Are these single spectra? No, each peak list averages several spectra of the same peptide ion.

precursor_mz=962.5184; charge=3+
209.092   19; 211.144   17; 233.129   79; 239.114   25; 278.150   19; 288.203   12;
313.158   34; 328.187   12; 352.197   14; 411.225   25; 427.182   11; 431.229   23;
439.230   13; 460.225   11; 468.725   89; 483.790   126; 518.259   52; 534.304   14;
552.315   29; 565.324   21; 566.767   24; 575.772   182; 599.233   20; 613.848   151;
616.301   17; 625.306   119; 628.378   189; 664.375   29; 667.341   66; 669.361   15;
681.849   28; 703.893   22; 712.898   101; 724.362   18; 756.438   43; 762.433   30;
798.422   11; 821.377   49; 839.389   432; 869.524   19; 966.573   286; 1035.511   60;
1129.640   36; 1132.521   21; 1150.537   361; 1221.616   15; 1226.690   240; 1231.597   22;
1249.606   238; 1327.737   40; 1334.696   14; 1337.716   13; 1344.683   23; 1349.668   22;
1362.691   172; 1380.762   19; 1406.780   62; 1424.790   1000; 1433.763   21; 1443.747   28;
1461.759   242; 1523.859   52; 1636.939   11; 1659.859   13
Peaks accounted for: 288.203 = y2 | 628.378 = y6 | 756.438 = y7 | 869.524 = y8 | 966.573 = y9 | 483.790 = y9 2+ | 1129.640 = y10 | 565.324 = y10 2+ | 1226.690 = y11 | 613.848 = y11 2+ | 1327.737 = y12 | 664.375 = y12 2+ | 1424.790 = y13 | 712.898 = y13 2+ | 1523.859 = y14 | 762.433 = y14 2+ | 1636.939 = y15 | 239.114 = b2 | 352.197 = b3 | 439.230 = b4 | 552.315 = b5 | 667.341 = b6 | 724.362 = b7 | 839.389 = b8 | 468.725 = b9 2+ | 1035.511 = b10 | 518.259 = b10 2+ | 1150.537 = b11 | 575.772 = b11 2+ | 1249.606 = b12 | 625.306 = b12 2+ | 1362.691 = b13 | 681.849 = b13 2+ | 1461.759 = b14 | 1659.859 = b16 | 1406.780 = y13-H2O | 703.893 = y13-H2O 2+ | 534.304 = b5-H2O | 821.377 = b8-H2O | 1132.521 = b11-H2O | 566.767 = b11-H2O 2+ | 1231.597 = b12-H2O | 616.301 = b12-H2O 2+ | 1344.683 = b13-H2O | 1443.747 = b14-H2O | 1221.616 = a12 | 1334.696 = a13 | 1433.763 = a14 | 211.144 = int(PL) | 328.187 = int(DVL) | 411.225 = int(PVDV) | 427.182 = int(DPVD) | 669.361 = int(PTPYPL)
Peptide call: HTLSLDGDPVDVLVPTPYPLQPGSVIR (99%)
Modified residues: none; Chemical formula: C131H209N33O40; Monoisotopic mass: 2884.5335 Da; Explained intensity: 95%; Protein match: Inorganic pyrophosphatase (ppa, P0A7A9); Protein positions: 61-87

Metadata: The material is from Escherichia coli. The technique used to fragment the peptides was HCD.